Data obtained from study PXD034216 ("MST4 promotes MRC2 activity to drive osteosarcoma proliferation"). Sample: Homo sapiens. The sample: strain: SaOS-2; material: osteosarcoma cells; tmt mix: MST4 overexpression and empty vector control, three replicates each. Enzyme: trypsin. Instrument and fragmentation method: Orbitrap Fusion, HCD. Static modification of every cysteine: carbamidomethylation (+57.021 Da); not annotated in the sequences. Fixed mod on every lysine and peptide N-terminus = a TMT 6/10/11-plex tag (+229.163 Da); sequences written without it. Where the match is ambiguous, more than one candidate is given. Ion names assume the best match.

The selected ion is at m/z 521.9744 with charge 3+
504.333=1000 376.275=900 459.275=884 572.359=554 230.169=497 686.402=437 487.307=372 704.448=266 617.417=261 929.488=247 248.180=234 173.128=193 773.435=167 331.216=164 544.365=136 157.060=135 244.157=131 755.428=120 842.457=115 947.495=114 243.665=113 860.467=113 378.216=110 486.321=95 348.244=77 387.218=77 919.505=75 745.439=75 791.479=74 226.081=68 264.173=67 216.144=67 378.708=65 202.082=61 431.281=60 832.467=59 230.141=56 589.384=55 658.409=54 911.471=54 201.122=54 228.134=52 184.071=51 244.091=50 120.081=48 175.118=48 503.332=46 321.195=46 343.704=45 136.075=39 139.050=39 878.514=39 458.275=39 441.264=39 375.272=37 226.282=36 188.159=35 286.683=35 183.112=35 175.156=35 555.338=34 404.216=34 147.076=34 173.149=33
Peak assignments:
mz,ion
376.275,y(1)
504.333,y(2)
617.417,y(3)
704.448,y(4)
791.479,y(5)
878.514,y(6)
331.216,b(1)
459.275,b(2)
572.359,b(3)
686.402,b(4)
773.435,b(5)
860.467,b(6)
947.495,b(7)
486.321,y(2)-H2O
487.307,y(2)-NH3
244.157,y(2)-NH3 2+
441.264,b(2)-H2O
555.338,b(3)-NH3
755.428,b(5)-H2O
842.457,b(6)-H2O
929.488,b(7)-H2O
431.281,a(2)
544.365,a(3)
658.409,a(4)
745.439,a(5)
832.467,a(6)
919.505,a(7)
173.128,int. SL-CO
183.112,int. SL-H2O
184.071,int. NS-H2O
201.122,int. SL
202.082,int. NS
228.134,int. LN
230.169,tag ion
Best candidate: TQLNSSSLQK [0.99]
PTMs: only the fixed ones
Molecular formula: C61[13C]8H120N16[15N]2O22
Precursor mass error: -1.3 ppm
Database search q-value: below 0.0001
Protein's organism: Homo sapiens